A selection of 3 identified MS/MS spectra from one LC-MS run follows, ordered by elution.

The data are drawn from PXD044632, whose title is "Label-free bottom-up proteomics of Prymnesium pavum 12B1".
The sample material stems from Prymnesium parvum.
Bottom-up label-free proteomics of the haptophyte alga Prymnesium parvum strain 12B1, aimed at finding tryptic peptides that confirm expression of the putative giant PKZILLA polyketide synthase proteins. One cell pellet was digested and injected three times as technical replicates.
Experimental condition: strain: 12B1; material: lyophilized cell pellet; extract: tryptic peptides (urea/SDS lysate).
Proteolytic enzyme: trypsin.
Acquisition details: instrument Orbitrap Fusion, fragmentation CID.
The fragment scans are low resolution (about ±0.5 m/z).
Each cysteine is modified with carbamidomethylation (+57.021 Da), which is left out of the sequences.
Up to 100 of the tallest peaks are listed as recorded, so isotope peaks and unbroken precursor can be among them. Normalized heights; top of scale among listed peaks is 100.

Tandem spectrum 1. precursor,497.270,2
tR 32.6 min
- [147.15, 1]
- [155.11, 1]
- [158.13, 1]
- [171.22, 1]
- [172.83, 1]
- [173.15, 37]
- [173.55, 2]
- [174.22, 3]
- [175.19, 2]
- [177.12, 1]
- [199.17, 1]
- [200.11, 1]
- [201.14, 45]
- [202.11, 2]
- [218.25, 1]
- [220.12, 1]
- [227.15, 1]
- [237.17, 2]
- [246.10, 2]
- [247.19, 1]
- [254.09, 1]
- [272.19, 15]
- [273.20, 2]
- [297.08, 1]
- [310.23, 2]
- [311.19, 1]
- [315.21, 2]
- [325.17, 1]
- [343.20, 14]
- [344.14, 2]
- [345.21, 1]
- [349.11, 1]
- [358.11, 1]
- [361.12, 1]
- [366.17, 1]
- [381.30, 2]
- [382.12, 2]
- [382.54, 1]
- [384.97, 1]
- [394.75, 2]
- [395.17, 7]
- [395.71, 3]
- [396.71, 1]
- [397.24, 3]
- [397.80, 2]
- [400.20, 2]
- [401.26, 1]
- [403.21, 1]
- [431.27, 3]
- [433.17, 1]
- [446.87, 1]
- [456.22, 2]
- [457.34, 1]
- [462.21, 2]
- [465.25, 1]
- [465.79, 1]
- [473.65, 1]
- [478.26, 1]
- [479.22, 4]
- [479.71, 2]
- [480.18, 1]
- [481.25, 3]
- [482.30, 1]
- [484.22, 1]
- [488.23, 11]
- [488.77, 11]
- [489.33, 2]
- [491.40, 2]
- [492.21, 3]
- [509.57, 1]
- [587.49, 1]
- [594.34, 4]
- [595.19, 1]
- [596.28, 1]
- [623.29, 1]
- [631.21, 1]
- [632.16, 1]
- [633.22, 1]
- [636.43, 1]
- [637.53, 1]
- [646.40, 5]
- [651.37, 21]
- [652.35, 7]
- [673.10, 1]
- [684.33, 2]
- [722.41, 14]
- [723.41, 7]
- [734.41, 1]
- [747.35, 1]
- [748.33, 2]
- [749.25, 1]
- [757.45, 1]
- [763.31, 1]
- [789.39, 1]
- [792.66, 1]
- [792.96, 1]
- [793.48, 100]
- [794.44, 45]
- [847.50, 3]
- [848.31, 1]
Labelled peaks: 310.23 y2, 594.34 y5, 651.37 y6, 722.41 y7, 793.48 y8, 397.24 y8++, 201.14 b2, 272.19 b3, 343.20 b4, 400.20 b5, 847.50 b9, 481.25 b6-H2O, 173.15 a2, 488.23 precursor-H2O++, 482.30 b6-H2O isotope, 595.19 y5 isotope, 652.35 y6 isotope, 723.41 y7 isotope, 794.44 y8 isotope, 848.31 b9 isotope
Peptide call: TVAAGVNAYK
ID confidence: secure
Backbone bonds with an ion: 6 of 9

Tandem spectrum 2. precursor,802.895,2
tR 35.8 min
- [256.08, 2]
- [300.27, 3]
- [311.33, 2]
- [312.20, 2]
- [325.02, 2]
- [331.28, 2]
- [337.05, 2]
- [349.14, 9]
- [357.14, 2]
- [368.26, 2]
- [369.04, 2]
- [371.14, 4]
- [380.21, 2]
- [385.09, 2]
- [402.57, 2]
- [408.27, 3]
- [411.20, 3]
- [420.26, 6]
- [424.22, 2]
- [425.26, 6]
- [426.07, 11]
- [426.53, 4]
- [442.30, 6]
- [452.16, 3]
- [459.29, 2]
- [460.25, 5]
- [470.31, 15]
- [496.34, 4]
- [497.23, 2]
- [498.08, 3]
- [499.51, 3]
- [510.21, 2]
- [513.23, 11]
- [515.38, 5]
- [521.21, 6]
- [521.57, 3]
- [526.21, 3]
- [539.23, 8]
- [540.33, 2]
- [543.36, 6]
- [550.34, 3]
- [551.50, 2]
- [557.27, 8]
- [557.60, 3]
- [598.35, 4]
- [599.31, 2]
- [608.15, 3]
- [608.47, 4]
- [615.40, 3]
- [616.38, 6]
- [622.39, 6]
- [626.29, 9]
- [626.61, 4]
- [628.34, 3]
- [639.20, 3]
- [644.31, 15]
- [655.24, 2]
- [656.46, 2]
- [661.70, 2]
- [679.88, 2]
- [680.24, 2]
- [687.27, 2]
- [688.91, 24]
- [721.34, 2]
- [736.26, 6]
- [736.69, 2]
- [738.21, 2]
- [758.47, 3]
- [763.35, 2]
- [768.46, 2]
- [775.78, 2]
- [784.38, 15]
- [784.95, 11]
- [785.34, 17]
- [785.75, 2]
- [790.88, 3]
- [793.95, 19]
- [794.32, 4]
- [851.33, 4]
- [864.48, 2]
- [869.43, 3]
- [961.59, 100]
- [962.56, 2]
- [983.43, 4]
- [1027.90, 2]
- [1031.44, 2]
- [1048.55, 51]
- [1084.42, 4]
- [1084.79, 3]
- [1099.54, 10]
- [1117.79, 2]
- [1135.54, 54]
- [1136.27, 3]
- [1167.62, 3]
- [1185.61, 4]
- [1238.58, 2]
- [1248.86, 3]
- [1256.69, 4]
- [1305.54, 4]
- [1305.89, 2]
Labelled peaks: 349.14 y3, 420.26 y4, 521.21 y5, 622.39 y6, 864.48 y8, 961.59 y9, 1048.55 y10, 1135.54 y11, 688.91 y14++, 300.27 b3, 470.31 b5, 557.27 b6, 644.31 b7, 869.43 b9, 983.43 b10, 1185.61 b12, 1256.69 b13, 331.28 y3-H2O, 1031.44 y10-NH3, 539.23 b6-H2O, 626.29 b7-H2O, 1167.62 b12-H2O, 1238.58 b13-H2O, 442.30 a5, 616.38 a7, 793.95 precursor-H2O++, 540.33 b6-H2O isotope, 962.56 y9 isotope
Peptide call: VEAGLSSPQNTTASSR
ID confidence: secure
Backbone bonds with an ion: 11 of 15

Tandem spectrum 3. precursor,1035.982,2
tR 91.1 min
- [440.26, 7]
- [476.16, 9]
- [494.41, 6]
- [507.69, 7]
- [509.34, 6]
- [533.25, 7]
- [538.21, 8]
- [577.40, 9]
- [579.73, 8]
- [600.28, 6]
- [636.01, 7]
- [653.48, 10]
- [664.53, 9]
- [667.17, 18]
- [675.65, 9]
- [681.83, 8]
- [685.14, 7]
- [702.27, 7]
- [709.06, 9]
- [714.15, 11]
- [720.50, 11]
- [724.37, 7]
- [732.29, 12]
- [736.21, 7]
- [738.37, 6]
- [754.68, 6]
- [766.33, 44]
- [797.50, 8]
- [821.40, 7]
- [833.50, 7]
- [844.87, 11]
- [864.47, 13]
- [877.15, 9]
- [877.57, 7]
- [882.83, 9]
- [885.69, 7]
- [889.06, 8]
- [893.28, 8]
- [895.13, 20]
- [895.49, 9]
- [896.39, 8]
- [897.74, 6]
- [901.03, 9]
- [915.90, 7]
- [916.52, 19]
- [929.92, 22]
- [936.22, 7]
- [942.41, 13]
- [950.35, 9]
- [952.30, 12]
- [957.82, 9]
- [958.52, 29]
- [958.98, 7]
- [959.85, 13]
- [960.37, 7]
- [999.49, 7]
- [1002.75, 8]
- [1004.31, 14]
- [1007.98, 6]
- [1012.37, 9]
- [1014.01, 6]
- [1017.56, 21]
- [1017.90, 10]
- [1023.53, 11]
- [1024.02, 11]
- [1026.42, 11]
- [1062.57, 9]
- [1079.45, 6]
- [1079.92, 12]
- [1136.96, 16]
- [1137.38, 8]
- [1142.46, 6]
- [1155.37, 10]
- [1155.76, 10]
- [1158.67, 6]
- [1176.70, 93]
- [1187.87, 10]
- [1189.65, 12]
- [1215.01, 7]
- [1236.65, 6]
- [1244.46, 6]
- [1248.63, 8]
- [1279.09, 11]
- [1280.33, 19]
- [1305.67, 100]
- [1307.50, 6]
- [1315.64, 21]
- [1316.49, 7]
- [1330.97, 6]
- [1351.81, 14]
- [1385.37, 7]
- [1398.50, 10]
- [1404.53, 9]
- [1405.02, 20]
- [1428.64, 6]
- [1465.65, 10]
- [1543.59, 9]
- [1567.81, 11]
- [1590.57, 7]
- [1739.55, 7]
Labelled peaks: 720.50 y7, 916.52 y9, 1079.45 y10, 1176.70 y11, 1305.67 y12, 653.48 y12++, 1404.53 y13, 1567.81 y14, 864.47 y15++, 667.17 b5, 766.33 b6, 895.13 b7, 1155.37 b9, 1062.57 y10-NH3, 1158.67 y11-H2O, 1137.38 b9-H2O, 476.16 a4, 738.37 a6
Peptide call: DDICYVEPYPVSSTLANK
ID confidence: secure
Backbone bonds with an ion: 8 of 17